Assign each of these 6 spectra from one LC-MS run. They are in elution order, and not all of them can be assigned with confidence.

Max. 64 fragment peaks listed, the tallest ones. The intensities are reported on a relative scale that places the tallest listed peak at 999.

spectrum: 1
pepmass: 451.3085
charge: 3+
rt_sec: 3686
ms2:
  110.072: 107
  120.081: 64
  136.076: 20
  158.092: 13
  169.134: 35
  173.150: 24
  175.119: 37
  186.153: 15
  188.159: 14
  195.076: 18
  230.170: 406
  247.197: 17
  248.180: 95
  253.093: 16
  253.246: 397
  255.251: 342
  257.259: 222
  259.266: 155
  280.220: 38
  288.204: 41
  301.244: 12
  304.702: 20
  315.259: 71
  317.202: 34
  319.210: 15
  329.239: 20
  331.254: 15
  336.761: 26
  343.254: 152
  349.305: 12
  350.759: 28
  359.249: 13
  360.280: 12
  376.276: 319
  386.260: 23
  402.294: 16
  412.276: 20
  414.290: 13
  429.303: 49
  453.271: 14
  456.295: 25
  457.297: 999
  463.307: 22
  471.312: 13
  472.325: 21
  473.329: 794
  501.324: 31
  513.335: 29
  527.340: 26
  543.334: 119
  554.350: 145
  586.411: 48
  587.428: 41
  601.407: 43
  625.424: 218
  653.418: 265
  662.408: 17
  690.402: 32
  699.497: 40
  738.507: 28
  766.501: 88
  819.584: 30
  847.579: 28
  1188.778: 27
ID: [+229.1629]-GLPVGLLPK[+229.1629]
Confidence: 0.65
Could also be: something unlisted - 0.35
Labelled peaks: 376.276 [y(1)], 473.329 [y(2)], 586.411 [y(3)], 699.497 [y(4)], 653.418 [b(5)], 766.501 [b(6)], 359.249 [y(1)-NH3], 625.424 [a(5)], 738.507 [a(6)], 230.170 [cleaved tag]

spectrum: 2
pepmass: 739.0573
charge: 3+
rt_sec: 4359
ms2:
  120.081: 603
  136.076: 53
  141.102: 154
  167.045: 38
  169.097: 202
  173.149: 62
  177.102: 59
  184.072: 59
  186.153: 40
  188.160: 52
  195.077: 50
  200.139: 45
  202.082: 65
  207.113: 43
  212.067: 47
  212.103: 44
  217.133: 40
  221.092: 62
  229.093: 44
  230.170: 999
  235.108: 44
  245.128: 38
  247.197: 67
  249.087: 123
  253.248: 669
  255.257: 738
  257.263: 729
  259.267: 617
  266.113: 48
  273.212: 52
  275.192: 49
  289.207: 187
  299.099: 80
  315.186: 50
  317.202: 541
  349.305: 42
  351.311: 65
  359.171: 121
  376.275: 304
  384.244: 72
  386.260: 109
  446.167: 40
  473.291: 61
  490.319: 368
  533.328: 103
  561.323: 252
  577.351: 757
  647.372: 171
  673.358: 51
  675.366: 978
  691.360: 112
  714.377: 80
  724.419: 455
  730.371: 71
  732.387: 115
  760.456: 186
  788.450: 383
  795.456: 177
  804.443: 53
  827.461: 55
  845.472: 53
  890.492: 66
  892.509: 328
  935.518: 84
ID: unassigned

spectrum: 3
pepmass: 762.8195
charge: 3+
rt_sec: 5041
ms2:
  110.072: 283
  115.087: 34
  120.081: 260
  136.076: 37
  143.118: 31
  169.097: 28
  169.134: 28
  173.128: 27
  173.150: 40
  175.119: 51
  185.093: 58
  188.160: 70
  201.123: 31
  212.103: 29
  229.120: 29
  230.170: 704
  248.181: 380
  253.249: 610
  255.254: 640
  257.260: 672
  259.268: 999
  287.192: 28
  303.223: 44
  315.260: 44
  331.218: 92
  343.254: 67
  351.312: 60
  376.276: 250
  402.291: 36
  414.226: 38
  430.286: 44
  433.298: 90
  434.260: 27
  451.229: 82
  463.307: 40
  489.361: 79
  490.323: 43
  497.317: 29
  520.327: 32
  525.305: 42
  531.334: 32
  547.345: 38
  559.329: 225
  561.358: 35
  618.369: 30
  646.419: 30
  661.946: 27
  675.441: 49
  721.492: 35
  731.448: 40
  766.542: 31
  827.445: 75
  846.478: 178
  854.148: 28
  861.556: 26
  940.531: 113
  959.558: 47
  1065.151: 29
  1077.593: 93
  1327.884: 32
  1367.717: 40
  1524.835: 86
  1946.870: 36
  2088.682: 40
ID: no reliable match

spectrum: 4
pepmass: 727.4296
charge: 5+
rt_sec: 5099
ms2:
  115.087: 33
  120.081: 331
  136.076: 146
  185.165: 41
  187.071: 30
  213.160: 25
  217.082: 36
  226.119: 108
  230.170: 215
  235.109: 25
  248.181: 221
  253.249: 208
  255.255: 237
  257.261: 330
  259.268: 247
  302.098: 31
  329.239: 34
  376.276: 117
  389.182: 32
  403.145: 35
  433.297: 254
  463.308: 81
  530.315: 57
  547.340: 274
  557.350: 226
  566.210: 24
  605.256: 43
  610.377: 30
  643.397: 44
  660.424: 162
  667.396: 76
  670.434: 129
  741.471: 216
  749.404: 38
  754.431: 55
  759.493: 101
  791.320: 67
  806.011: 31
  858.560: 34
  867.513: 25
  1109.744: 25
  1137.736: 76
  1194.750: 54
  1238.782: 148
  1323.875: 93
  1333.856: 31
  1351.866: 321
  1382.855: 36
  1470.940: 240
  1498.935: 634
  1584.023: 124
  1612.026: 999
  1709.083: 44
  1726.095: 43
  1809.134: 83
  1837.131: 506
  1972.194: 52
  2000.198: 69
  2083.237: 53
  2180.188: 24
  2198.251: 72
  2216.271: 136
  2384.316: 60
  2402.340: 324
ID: no confident match

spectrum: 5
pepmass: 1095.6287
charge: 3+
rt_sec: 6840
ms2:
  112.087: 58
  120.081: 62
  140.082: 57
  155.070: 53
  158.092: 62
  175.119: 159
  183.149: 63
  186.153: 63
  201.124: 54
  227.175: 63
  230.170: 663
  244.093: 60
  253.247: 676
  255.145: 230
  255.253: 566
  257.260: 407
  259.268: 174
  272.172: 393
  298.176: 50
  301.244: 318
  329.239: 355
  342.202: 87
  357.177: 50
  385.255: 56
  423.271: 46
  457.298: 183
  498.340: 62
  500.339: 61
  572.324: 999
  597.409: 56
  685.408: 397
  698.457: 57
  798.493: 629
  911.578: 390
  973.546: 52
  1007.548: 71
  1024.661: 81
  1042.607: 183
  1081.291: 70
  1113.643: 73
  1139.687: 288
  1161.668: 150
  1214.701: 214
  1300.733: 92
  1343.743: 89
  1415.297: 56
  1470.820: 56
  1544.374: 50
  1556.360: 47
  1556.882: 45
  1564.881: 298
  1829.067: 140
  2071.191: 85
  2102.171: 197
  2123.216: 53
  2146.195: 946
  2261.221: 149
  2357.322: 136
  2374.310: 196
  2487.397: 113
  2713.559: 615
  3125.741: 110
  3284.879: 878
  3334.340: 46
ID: [+229.1629]-DVQLLLESLK[+229.1629]DHDADK[+229.1629]LVVQYR
Confidence: 0.55
Could also be: something unlisted - 0.45
Labelled peaks: 175.119 [y(1)], 2374.310 [y(16)], 2487.397 [y(17)], 1300.733 [y(18)++], 2713.559 [y(19)], 572.324 [b(3)], 685.408 [b(4)], 798.493 [b(5)], 911.578 [b(6)], 158.092 [y(1)-NH3], 3284.879 [precursor], 112.087 [immonium R-NH3], 230.170 [cleaved tag]

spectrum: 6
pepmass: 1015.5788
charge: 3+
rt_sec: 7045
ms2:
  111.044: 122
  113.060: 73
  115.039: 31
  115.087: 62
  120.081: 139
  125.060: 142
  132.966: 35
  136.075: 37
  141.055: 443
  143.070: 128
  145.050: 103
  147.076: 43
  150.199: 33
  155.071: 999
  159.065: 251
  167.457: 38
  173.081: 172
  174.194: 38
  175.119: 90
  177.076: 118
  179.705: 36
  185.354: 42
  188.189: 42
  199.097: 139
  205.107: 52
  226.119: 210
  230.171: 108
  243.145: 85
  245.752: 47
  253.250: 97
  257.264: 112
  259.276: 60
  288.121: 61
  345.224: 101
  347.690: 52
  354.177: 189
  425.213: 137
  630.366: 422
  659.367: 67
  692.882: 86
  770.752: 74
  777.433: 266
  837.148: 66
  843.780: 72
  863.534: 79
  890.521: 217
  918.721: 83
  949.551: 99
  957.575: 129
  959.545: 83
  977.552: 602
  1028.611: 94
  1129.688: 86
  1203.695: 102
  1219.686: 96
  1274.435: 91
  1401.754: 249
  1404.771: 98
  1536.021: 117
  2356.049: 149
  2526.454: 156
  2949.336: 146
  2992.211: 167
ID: [+229.1629]-SVVDFLSPQQAIEFLIASAELLVGIR
Confidence: 0.90
Formula: C138[13C]4H231N32[15N]O40; Precursor error: -0.5 ppm; Intensity explained: 35%; Stretches of unproven order: S1-D4, P8-A11, I12-I16, S18-V23, G24-I25
Labelled peaks: 175.119 [y(1)], 345.224 [y(3)], 957.575 [y(9)], 1028.611 [y(10)], 630.366 [b(4)], 777.433 [b(5)], 890.521 [b(6)], 977.552 [b(7)], 1401.754 [b(11)], 959.545 [b(7)-H2O], 949.551 [a(7)], 288.121 [int. SAE], 354.177 [int. PQQ], 425.213 [int. PQQA], 120.081 [immonium F], 230.171 [cleaved tag]

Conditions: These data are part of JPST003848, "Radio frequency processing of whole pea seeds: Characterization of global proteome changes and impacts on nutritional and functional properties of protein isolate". Organism: Lathyrus oleraceus subsp. oleraceus. Recorded for this sample: material: seed protein isolate. The protease here was trypsin. Mass spectrometer: Q Exactive.